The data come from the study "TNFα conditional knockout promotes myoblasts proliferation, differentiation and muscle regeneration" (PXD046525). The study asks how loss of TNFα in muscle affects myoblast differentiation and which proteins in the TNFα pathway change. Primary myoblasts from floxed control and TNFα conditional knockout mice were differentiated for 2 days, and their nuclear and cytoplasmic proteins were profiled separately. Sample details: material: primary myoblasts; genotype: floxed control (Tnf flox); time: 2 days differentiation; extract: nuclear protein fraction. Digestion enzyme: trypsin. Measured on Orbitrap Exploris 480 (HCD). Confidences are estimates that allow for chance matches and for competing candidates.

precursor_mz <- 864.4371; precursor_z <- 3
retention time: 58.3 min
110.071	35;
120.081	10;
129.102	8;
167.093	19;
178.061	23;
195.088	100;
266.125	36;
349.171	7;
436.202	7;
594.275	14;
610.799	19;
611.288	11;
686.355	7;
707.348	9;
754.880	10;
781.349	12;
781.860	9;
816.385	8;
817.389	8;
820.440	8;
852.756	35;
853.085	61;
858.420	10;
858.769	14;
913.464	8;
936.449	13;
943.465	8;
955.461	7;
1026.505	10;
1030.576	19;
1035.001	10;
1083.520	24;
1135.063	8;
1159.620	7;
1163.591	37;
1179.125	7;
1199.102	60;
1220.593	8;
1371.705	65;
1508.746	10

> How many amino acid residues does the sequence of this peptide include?
Number of residues: 25.

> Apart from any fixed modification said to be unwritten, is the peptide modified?
None.

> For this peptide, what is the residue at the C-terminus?
Lysine [K].

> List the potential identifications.
GHAGSINEVAFHPDEPIILSASSDK (highly likely)

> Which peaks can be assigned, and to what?
110.071	immonium H
120.081	immonium F
129.102	y1-H2O
167.093	a2
195.088	b2
266.125	b3
349.171	y3
436.202	y4
594.275	y6
610.799	b12++
686.355	y13++
707.348	y7
754.880	y14++
781.349	b15++
820.440	y8
858.420	prec-H2O+++
858.769	prec-NH3+++
913.464	y17++
936.449	b10
1026.505	y19-NH3++
1030.576	y10
1035.001	y19++
1083.520	b11
1135.063	y21++
1159.620	y11
1163.591	y22++
1199.102	y23++
1220.593	b12
1371.705	y13
1508.746	y14